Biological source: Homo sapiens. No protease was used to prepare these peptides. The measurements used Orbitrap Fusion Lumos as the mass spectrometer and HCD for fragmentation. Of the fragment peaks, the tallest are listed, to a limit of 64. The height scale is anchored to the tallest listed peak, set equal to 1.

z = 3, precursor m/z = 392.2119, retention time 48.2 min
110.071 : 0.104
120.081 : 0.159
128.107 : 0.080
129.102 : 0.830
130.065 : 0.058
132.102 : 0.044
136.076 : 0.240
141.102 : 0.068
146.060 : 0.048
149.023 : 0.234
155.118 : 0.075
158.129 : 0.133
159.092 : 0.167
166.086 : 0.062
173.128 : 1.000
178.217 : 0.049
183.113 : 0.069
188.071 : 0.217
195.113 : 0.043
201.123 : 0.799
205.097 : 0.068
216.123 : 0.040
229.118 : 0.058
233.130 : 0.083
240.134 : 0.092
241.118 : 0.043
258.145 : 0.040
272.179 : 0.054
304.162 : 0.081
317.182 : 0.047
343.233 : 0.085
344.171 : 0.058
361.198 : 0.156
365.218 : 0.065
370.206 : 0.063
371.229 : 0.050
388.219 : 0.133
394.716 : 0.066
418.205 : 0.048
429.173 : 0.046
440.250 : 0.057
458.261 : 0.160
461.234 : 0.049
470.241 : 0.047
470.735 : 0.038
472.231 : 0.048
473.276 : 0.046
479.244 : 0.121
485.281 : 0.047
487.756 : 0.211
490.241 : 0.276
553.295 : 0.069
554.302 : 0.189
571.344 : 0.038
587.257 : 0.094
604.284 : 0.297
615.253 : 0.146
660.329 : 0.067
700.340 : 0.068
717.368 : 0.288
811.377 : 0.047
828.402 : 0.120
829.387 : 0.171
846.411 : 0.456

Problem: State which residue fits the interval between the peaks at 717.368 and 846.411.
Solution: The gap amounts to 129.043; the matching residue is glutamate (E) at residue mass 129.043.

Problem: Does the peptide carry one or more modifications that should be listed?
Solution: No, none.

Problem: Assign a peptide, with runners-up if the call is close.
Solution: SIKELNERW (99%)

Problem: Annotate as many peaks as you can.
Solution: 159.092 [imm. W] | 173.128 [a2+] | 183.113 [b2-H2O+] | 201.123 [b2+] | 205.097 [y1+] | 240.134 [internal-KE-H2O] | 258.145 [internal-KE] | 344.171 [y2-NH3+] | 361.198 [y2+] | 371.229 [internal-IKE] | 440.250 [b4-H2O+] | 458.261 [b4+] | 472.231 [y3-H2O+] | 479.244 [y7-NH3++] | 487.756 [y7++] | 490.241 [y3+] | 571.344 [b5+] | 587.257 [y4-NH3+] | 604.284 [y4+] | 700.340 [y5-NH3+] | 717.368 [y5+] | 828.402 [y6-H2O+] | 829.387 [y6-NH3+] | 846.411 [y6+]

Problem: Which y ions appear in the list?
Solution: y1, y2, y3, y4, y5, y6 and y7.

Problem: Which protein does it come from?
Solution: Spectrin alpha chain, non-erythrocytic 1 (SPTAN1, Q13813), residues 1207 to 1215.